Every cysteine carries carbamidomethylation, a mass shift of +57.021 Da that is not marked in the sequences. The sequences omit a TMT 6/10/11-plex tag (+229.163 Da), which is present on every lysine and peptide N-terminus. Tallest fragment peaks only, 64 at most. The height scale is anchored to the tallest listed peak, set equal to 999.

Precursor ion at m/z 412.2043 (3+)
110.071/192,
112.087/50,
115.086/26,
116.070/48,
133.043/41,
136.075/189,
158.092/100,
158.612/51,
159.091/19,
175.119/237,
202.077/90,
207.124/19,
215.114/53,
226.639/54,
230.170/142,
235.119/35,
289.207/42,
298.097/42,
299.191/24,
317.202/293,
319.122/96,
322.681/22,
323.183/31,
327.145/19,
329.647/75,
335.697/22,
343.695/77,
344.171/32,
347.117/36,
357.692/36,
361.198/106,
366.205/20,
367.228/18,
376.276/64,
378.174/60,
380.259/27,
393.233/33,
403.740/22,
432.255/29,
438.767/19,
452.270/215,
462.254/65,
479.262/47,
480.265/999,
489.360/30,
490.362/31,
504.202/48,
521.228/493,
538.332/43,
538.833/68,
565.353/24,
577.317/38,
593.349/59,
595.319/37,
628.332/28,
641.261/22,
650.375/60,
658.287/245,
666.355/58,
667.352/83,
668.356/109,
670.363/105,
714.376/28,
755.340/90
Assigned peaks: 175.119 y1, 361.198 y2, 521.228 y3, 658.287 y4, 329.647 y4^2+, 755.340 y5, 378.174 y5^2+, 317.202 b1, 480.265 b2, 577.317 b3, 714.376 b4, 357.692 b4^2+, 158.092 y1-NH3, 344.171 y2-NH3, 504.202 y3-NH3, 641.261 y4-NH3, 462.254 b2-H2O, 289.207 a1, 452.270 a2, 207.124 int PH-CO, 235.119 int PH, 298.097 int HC, 319.122 int CW-CO, 347.117 int CW, 110.071 imm(H), 112.087 imm(R-NH3), 133.043 imm(C(cam)), 136.075 imm(Y), 159.091 imm(W), 230.170 cleaved tag
Assignment: SYPHCWR [confident, 99%]
Mods: only the fixed ones; Elemental formula: C53[13C]4H80N15[15N]O13S; Theoretical neutral mass: 1233.5916 Da; Error: -0.4 ppm; Intensity explained: 73%; Backbone bonds with an ion: 6 of 6; Precursor neutral mass: 1233.591 Da; Termini: one end was not made by the enzyme; Order taken from the database: none

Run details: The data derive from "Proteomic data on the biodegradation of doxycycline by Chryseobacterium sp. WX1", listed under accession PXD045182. Source species: Chryseobacterium sp. P567. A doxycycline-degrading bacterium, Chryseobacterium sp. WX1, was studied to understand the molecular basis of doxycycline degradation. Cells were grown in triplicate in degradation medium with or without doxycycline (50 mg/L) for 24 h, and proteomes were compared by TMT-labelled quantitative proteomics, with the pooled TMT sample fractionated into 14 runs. Sample details: strain: WX1; material: cells; time: 24 h; medium: doxycycline degradation medium. Protein digestion was performed with trypsin. Mass spectrometer Orbitrap Exploris 480, fragmentation HCD.